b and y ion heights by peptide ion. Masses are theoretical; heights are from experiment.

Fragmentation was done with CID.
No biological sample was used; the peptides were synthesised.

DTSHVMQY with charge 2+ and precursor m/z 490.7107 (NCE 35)
182.0812 450 y1
217.0819 30 b2
310.1397 150 y2
336.1445 20 b6^2
382.6734 30 y6^2
400.1738 330 b7^2
433.1973 10 y7^2
441.1802 60 y3
540.2487 90 y4
671.2817 380 b6
764.3396 50 y6
799.3403 999 b7

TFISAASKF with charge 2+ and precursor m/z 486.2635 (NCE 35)
166.0863 310 y1
249.1234 599 b2
294.1812 60 y2
362.2074 260 b3
381.2133 90 y3
403.7240 350 b8^2
449.2395 70 b4
452.2504 190 y4
520.2766 80 b5
523.2875 130 y5
591.3137 100 b6
610.3195 579 y6
678.3457 130 b7
723.4036 999 y7
806.4407 699 b8

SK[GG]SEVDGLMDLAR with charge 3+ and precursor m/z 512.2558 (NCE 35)
165.5922 10 b2^2
175.1190 40 y1
246.1561 90 y2
303.1574 270 y5^2
323.1638 10 b5^2
330.1772 60 b2
359.2401 190 y3
380.6772 80 b6^2
388.2102 100 y7^2
409.1880 40 b7^2
417.2092 70 b3
445.7237 60 y8^2
465.7300 699 b8^2
474.2671 789 y4
495.2579 30 y9^2
531.2502 450 b9^2
546.2518 30 b4
559.7792 40 y10^2
588.7637 130 b10^2
603.2952 40 y11^2
605.3076 999 y5
645.3203 210 b5
680.8243 80 b12^2
718.3916 30 y6
760.3472 60 b6
775.4131 40 y7
817.3687 90 b7
890.4400 10 y8
930.4527 150 b8

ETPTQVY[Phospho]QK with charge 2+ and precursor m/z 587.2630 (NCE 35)
231.0975 10 b2
275.1714 10 y2
309.1384 10 y4^2
472.2179 999 y7^2
518.2010 220 y3
522.7417 10 y8^2
617.2695 110 y4
656.3250 10 b6
745.3280 40 y5
846.3757 10 y6
943.4285 70 y7

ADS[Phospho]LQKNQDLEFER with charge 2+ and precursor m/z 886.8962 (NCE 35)
304.1616 40 y2
451.2299 330 y3
580.2725 250 y4
589.7936 100 y9^2
595.2123 70 b5
597.2635 10 b10^2
653.8229 70 y10^2
693.3566 759 y5
710.3650 999 y11^2
723.3073 60 b6
735.3190 10 b12^2
793.8641 839 y12^2
799.8403 20 b13^2
808.3835 240 y6
851.3776 40 y13^2
936.4421 130 y7
965.4088 60 b8
1050.4851 619 y8
1080.4358 200 b9
1178.5801 280 y9
1193.5198 50 b10
1306.6385 120 y10
1322.5624 80 b11
1419.7227 10 y11
1469.6309 20 b12
1598.6735 50 b13

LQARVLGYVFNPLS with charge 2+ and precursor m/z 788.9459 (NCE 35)
316.1867 430 y3
430.2296 160 y4
469.2881 40 b4
568.3566 80 b5
574.3348 20 b10^2
577.2980 160 y5
631.3562 140 b11^2
632.8561 20 y11^2
668.3746 30 y12^2
676.3665 440 y6
679.8826 470 b12^2
681.4406 360 b6
732.4039 220 y13^2
736.4246 849 b13^2
738.4621 150 b7
839.4298 90 y7
896.4512 220 y8
901.5254 659 b8
1000.5938 529 b9
1009.5353 90 y9
1108.6038 20 y10
1147.6622 380 b10
1261.7052 999 b11
1264.7048 30 y11
1335.7419 40 y12
1358.7579 10 b12